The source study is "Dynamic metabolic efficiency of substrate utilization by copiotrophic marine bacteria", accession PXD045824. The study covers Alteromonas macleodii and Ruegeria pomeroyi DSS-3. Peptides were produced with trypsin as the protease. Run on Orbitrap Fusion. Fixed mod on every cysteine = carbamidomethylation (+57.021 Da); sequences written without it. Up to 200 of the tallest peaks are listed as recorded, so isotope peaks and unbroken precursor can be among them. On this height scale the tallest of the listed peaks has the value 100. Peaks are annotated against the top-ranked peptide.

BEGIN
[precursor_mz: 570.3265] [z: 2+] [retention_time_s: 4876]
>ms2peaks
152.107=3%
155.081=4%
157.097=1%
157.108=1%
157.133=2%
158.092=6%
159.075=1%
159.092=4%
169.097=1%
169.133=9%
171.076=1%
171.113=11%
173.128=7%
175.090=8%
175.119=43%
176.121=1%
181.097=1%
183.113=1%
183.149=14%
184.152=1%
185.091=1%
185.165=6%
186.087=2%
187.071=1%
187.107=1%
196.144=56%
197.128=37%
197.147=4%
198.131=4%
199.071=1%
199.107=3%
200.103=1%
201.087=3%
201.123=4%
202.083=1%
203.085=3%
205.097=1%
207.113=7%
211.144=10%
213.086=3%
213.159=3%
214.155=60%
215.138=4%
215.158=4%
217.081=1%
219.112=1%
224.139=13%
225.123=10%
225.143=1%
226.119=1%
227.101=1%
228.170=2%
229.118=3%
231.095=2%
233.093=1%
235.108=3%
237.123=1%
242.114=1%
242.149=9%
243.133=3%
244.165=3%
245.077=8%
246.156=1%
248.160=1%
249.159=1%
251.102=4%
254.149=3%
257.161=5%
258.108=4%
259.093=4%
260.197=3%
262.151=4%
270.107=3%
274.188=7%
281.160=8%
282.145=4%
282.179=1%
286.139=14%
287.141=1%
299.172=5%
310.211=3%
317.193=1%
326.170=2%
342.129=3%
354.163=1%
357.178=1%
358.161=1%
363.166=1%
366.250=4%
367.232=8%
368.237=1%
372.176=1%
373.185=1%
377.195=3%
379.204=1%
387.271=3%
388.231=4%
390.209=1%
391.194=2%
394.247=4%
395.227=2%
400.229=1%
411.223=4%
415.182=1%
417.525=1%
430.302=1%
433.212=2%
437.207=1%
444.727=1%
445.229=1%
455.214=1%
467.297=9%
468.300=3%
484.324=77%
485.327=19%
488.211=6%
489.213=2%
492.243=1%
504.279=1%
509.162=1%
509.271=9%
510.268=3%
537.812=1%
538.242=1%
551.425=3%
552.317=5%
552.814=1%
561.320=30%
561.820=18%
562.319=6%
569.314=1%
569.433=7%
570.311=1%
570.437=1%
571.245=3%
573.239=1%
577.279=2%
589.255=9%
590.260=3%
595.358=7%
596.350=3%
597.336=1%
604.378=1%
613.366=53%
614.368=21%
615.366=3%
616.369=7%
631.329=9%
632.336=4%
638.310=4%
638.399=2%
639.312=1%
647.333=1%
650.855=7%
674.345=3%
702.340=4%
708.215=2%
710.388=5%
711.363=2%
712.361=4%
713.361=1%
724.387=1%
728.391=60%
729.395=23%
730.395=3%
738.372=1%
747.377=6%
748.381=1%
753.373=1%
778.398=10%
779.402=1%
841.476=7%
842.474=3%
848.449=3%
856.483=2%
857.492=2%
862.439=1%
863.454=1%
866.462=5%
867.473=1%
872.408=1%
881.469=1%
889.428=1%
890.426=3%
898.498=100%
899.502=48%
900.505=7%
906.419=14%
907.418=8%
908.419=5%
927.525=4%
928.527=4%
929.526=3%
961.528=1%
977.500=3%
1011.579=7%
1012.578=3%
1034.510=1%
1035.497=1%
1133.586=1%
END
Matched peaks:
  175.119 y1+ +R
  274.188 y2+ +V
  387.271 y3+ +L
  484.324 y4+ +P
  613.366 y5+ +E
  728.391 y6+ +D
  841.476 y7+ +L
  898.498 y8+ +G
  1011.579 y9+ +I
  242.149 b2+ +QI
  299.172 b3+ +G
  753.373 b7+
  866.462 b8+ +L
  157.108 y1-H2O+
  158.092 y1-NH3+
  257.161 y2-NH3+
  467.297 y4-NH3+
  595.358 y5-H2O+
  710.388 y6-H2O+
  711.363 y6-NH3+
  881.469 y8-NH3+
  224.139 b2-H2O+
  225.123 b2-NH3+
  281.160 b3-H2O+
  282.145 b3-NH3+
  394.247 b4-H2O+
  395.227 b4-NH3+
  509.271 b5-H2O+
  638.310 b6-H2O+
  848.449 b8-H2O+
  214.155 a2+
  561.320 prec-H2O++
  171.113 int IG
  183.149 int PL-CO
  185.165 int LV-CO
  199.107 int EP-CO
  201.123 int LD-CO
  211.144 int PL
  213.159 int LV
  217.081 int DE-CO
  227.101 int EP
  229.118 int LD
  245.077 int DE
  286.139 int GLD
  310.211 int PLV
  342.129 int DEP
  358.161 int LDE
  415.182 int GLDE
  455.214 int LDEP
  176.121 y1+ M+1
  184.152 int PL-CO M+1
  215.158 a2+ M+1
  225.143 b2-H2O+ M+1
  287.141 int GLD M+1
  468.300 y4-NH3+ M+1
  485.327 y4+ M+1
  561.820 prec-H2O++ M+1
  562.319 prec-H2O++ M+2
  614.368 y5+ M+1
  615.366 y5+ M+2
  639.312 b6-H2O+ M+1
  729.395 y6+ M+1
  730.395 y6+ M+2
  842.474 y7+ M+1
  867.473 b8+ M+1
  899.502 y8+ M+1
  900.505 y8+ M+2
  1012.578 y9+ M+1
Hits:
#1 QIGLDEPLVR - 0.99
Mods: none | Monoisotopic mass: 1138.6346 Da | Mass error: +3.4 ppm | Explained intensity: 65% | Backbone bonds with an ion: 9 of 9 | From protein: ABC transporter, transmembrane ATP-binding protein, putative (SPO0574, Q5LVX1) | Protein positions: 623-632 | Stretches of unproven order: none
Likely also present: AMEEIVKPTMAEMAR [z=3] - b2+ 203.085, y2+ 246.156, y3+ 377.195, y5+ 577.279, y8+ 906.419, y9+ 1034.510, y10+ 1133.586